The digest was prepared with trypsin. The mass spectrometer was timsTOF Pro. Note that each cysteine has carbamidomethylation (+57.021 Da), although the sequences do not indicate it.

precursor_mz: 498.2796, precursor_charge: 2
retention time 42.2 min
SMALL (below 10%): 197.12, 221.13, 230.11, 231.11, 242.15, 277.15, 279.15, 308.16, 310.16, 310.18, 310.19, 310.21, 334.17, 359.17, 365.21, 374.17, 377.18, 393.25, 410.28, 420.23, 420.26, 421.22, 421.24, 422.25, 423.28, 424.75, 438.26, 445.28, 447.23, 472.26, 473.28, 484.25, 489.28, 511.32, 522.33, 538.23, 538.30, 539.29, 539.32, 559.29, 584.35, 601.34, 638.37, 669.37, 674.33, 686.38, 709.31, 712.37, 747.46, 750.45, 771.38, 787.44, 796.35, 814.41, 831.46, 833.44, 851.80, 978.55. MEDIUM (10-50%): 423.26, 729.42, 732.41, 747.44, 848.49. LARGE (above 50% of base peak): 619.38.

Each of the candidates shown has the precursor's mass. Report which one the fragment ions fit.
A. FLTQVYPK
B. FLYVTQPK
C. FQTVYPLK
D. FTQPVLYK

D, which is FTQPVLYK. The number of matched b and y ions is 2 for A, 3 for B, 4 for C and 9 for D.

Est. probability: 99%
Identified fragments: [(310.18, "y_2"), (423.26, "y_3"), (522.33, "y_4"), (619.38, "y_5"), (747.44, "y_6"), (848.49, "y_7"), (424.75, "y_7++"), (377.18, "b_3"), (686.38, "b_6"), (831.46, "y_7-NH3"), (231.11, "b_2-H2O"), (359.17, "b_3-H2O"), (669.37, "b_6-NH3"), (221.13, "a_2"), (489.28, "prec-H2O++"), (230.11, "internal-TQ"), (277.15, "internal-LY"), (310.21, "internal-PVL")]